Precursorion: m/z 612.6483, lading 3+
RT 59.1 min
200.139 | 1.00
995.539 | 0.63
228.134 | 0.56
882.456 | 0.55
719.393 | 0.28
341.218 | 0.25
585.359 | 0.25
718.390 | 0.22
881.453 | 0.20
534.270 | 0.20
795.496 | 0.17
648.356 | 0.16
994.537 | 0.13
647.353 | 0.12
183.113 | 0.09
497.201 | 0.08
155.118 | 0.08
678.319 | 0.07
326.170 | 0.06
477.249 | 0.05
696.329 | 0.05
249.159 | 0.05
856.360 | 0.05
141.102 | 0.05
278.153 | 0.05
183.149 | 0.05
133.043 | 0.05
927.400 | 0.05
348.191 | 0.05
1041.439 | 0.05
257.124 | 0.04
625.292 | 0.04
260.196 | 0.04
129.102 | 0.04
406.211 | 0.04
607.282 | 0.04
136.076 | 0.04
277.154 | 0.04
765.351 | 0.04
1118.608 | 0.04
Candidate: DHASLTAC[Carbamidomethyl]ANPIPLDLK
Posterior probability: 90%
PTMs: carbamidomethylation on C8; Precursor error: -0.9 ppm; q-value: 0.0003; Precursor neutral mass: 1834.923 Da; Stretches of unproven order: D1-T6, P11-I12, P13-D15, L16-K17
Peak labels:
| m/z | ion |
|---|---|
| 129.102 | y1-18 |
| 133.043 | immonium C(cam) |
| 260.196 | y2 |
| 585.359 | y5 |
| 607.282 | b6-18 |
| 625.292 | b6 |
| 678.319 | b7-18 |
| 696.329 | b7 |
| 795.496 | y7 |
| 856.360 | b8 |
| 927.400 | b9 |
| 1041.439 | b10 |
Probably mixed in: NILYAIGAQMK, 2+, precursor 611.34. Ions: b2 228.134, y2 278.153, b3 341.218, y3 406.211, y4 477.249, y5 534.270, y6 647.353, y7 718.390, y8 881.453, y9 994.537

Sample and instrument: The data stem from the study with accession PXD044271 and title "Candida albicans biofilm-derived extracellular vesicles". The origin of the sample is Candida albicans. Sample conditions: strain: SC5314; material: biofilm-derived extracellular vesicles; medium: RPMI 1640 with HEPES; time: 48 h biofilm growth. Proteolytic enzyme: trypsin. These spectra were measured on Q Exactive HF.